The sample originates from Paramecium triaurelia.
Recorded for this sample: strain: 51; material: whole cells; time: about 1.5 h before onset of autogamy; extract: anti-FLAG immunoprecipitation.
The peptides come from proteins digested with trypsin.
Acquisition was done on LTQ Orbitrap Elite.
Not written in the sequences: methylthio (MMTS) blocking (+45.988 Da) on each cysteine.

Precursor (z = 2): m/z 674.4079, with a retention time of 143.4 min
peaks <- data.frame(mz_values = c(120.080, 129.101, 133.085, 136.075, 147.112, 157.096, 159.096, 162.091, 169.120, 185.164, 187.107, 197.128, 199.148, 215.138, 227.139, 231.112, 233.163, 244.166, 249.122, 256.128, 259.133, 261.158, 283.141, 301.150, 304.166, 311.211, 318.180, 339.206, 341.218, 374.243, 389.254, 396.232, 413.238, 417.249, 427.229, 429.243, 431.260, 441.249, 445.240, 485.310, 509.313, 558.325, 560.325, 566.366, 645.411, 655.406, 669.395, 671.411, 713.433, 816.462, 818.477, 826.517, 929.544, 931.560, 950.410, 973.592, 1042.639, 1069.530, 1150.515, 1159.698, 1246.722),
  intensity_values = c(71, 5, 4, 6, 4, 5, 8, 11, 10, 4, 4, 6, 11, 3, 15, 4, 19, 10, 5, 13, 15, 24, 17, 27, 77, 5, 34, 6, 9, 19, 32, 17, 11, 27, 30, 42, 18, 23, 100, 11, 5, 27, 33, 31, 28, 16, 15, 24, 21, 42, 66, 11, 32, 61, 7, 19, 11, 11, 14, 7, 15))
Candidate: VGFLLFLLP(+15.99)GQK [0.70]
Neutral mass: 1346.801 Da
Identified fragments: y(1) = 147.11; y(4) = 445.24; y(5) = 558.33; y(6) = 671.41; y(7) = 818.48; y(8) = 931.56; b(2) = 157.10; b(3) = 304.17; b(4) = 417.25; y(4)-H2O = 427.23; a(2) = 129.10; a(4) = 389.25; GFL internal = 318.18; FLL internal = 374.24; imm(F) = 120.08